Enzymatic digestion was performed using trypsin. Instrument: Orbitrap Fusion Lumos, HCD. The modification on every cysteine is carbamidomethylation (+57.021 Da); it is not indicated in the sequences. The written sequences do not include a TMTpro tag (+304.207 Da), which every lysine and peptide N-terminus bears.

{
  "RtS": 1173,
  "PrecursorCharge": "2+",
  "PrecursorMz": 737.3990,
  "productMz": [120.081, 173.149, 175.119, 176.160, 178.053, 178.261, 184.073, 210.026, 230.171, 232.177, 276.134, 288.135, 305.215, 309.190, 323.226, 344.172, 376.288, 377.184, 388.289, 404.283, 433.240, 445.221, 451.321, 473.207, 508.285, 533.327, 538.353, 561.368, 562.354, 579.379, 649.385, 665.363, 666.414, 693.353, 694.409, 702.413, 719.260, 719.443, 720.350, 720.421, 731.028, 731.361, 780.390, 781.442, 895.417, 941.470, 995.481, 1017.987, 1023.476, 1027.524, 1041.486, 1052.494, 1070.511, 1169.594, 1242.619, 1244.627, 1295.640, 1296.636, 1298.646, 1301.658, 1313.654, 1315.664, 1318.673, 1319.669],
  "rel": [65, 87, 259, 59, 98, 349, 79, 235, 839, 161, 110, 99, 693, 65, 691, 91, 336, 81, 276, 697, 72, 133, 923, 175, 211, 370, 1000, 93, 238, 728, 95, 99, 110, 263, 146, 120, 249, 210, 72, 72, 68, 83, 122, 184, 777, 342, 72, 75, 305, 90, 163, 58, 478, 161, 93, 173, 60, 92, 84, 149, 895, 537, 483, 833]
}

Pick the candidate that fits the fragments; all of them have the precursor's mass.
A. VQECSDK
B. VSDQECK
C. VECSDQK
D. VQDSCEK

Candidate C: VECSDQK. Matched b and y ions by option: 4 for A, 4 for B, 12 for C and 4 for D.

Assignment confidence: 99%
Fragment assignments: 305.215: intact tag | 376.288: a1 | 404.283: b1 | 451.321: y1 | 533.327: b2 | 561.368: y2-H2O | 562.354: y2-NH3 | 579.379: y2 | 665.363: a3 | 693.353: b3 | 694.409: y3 | 780.390: b4 | 781.442: y4 | 895.417: b5 | 941.470: y5 | 995.481: a6 | 1023.476: b6 | 1052.494: y6-H2O | 1070.511: y6